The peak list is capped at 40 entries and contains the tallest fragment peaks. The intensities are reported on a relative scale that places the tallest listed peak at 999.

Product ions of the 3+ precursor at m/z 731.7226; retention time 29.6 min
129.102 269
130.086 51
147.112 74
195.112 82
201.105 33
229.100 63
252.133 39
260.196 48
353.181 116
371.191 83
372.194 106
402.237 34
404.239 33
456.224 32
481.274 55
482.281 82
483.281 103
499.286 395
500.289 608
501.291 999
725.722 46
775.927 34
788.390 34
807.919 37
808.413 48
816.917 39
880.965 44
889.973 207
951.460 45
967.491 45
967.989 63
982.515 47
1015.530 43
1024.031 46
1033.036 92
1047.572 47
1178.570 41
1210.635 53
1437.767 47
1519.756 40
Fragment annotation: 147.112 [y1 +K]; 260.196 [y2 +L]; 1047.572 [y9]; 1210.635 [y10 +Y]; 1437.767 [y12 +NL]; 775.927 [y13 2+ +I]; 889.973 [y15 2+ +PM]; 982.515 [y17 2+ +GQ]; 1033.036 [y18 2+ +T]; 967.491 [b17 2+]; 1024.031 [b18 2+ +L]; 129.102 [y1-H2O]; 130.086 [y1-NH3]; 880.965 [y15-H2O 2+]; 725.722 [precursor-H2O 3+]; 456.224 [int PMIN]; 967.989 [b17 2+ M+1]
Candidates, best first:
1. KTGQPMINLYTDRETGKLK (prob. 99%)
Molecular formula: C95H161N27O30S; Theoretical neutral mass: 2192.1623 Da; Bonds covered: 9 of 18; Source protein: RNA-binding protein FUS (FUS, P35637); Location: 316-334; Protein's organism: Homo sapiens; Precursor neutral mass: 2192.146 Da; Order not shown by the fragments: G3-Q4, P5-M6, N8-L9, T11-K17

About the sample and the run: Organism: Homo sapiens. The enzyme used for digestion was trypsin. Fragmentation type: HCD.